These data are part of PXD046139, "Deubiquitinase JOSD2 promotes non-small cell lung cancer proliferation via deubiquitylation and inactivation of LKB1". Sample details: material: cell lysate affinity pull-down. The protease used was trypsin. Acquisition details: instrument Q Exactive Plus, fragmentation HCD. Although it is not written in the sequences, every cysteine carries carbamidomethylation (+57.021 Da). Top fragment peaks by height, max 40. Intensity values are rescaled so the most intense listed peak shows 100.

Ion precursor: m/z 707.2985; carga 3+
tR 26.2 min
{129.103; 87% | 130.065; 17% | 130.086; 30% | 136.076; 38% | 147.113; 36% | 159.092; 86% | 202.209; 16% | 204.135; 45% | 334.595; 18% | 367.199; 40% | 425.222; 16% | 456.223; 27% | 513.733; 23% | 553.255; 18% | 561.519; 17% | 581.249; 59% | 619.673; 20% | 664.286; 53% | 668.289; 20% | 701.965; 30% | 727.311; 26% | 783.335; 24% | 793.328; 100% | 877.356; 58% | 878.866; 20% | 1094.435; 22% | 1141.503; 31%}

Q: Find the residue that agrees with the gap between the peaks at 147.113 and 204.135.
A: It works out to 57.022, which fits glycine (G) (residue mass 57.021).

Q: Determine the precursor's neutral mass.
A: 2118.874 Da [(m/z − 1.00728) × 3].

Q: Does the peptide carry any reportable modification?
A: Modifications to report: none.

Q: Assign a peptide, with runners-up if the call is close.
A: RTYCPDWDDKDWDYGK
Estimated confidence: 0.99

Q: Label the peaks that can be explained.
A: 147.113 = y1 | 204.135 = y2 | 367.199 = y3 | 783.335 = y6 | 456.223 = y7++ | 513.733 = y8++ | 664.286 = y10++ | 581.249 = b4 | 793.328 = b6 | 1094.435 = b8 | 877.356 = b13++ | 129.103 = y1-H2O | 130.086 = y1-NH3 | 553.255 = a4 | 136.076 = immonium Y | 159.092 = immonium W

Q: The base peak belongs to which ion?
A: The identity of the m/z 793.328 peak is b6: the first 6 residues (RTYCPD), charge 1+.

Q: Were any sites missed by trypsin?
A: The peptide has 2, after R1 and K10.

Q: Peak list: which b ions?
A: b4, b6, b8 and b13.

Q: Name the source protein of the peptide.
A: Dual specificity protein kinase CLK1 (CLK1, P49759), residues 6 to 21.